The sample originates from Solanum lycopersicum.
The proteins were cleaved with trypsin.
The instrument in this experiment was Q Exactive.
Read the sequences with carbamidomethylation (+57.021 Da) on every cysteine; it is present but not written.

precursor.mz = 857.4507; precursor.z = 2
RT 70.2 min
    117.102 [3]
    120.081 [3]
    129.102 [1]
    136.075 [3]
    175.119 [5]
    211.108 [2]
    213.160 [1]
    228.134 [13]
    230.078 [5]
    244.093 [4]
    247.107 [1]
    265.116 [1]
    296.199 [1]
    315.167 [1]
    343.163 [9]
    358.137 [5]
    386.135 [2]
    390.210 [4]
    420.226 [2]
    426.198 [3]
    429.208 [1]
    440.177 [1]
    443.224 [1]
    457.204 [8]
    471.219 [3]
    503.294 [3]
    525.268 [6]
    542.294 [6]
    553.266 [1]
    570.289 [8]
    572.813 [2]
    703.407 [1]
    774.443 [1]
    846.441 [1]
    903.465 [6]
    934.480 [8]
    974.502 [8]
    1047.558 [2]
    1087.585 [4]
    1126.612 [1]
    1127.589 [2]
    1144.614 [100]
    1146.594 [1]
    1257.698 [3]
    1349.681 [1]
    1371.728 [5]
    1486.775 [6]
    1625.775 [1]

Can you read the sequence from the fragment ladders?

The precursor at m/z 857.4507, charge 2+, has a neutral mass of 1712.887 Da.

Start at 19.018 (water plus a proton) and follow the y series from the C-terminus:
y1 175.119: +156.101 = R
y3 390.210: +215.091 = a gap that could be N + T, or Q + S
y4 503.294: +113.084 = L/I
y6 703.407: +200.113 = a gap that could be L/I + S, or T + V
y7 774.443: +71.036 = A
y8 934.480: +160.037 = C(+57.02)
y9 1047.558: +113.078 = L/I
y10 1144.614: +97.056 = P
y11 1257.698: +113.084 = L/I
y12 1371.728: +114.030 = N
y13 1486.775: +115.047 = D
MH+ exceeds the last y ion by 227.12, corresponding to a gap that could be A + R, or L/I + N, or Q + V

Reading the b ions from the N-terminus, with a proton (1.007) as the start:
b2 228.134: +227.127 = a gap that could be A + R, or L/I + N, or Q + V
b3 343.163: +115.029 = D
b4 457.204: +114.041 = N
b5 570.289: +113.085 = L/I

These steps get as far as <gap 227.127>DNLPLCA<gap 200.113>L<gap 215.091>R, leaving the gaps open. Leu and Ile weigh the same, so both are written L.

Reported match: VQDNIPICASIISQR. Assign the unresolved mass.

227.127 = VQ (calculated 227.127)
200.113 = SI (calculated 200.116)
215.091 = SQ (calculated 215.091)
The peptide's calculated mass is 1712.888 Da.

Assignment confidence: confident, 99%
Fragment assignments:
mz,ion
175.119,y1
211.108,b2-NH3
228.134,b2
230.078,DN internal
244.093,QD internal
315.167,a3
343.163,b3
358.137,QDN internal
390.210,y3
429.208,a4
440.177,b4-NH3
457.204,b4
471.219,QDNI internal
503.294,y4
542.294,a5
553.266,b5-NH3
570.289,b5
572.813,y10(2+)
703.407,y6
774.443,y7
934.480,y8
1047.558,y9
1126.612,y10-H2O
1127.589,y10-NH3
1144.614,y10
1257.698,y11
1371.728,y12
1486.775,y13